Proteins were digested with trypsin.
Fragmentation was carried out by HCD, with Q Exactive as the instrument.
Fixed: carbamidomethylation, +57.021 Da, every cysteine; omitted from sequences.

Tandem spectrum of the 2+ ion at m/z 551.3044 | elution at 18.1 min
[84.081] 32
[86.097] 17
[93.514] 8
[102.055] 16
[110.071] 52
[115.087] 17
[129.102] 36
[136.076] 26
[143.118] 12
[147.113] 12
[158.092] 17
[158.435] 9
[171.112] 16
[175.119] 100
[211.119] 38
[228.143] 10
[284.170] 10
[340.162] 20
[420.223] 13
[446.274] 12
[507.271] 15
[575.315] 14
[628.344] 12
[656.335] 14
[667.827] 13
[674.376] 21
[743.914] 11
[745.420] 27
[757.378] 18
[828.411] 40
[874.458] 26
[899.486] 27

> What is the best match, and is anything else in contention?
  AREAVETAVR (very high, 99%)

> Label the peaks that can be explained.
175.119,y1
828.411,b8
211.119,b2-NH3
745.420,y7
874.458,y8
674.376,y6
340.162,b3-NH3
757.378,b7
158.092,y1-NH3
171.112,int. AV
102.055,imm. E
507.271,y9-NH3++
656.335,b6
575.315,y5
143.118,int. AV-CO
446.274,y4
228.143,b2

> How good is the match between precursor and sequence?
That is an error of +0.4 ppm, since the calculated m/z is 551.3042.

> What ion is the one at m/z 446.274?
What appears at m/z 446.274 is y4, namely the last 4 residues (TAVR), charge 1+.

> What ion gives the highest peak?
m/z 175.119 is labelled y1, which refers to the last residue (R), charge 1+.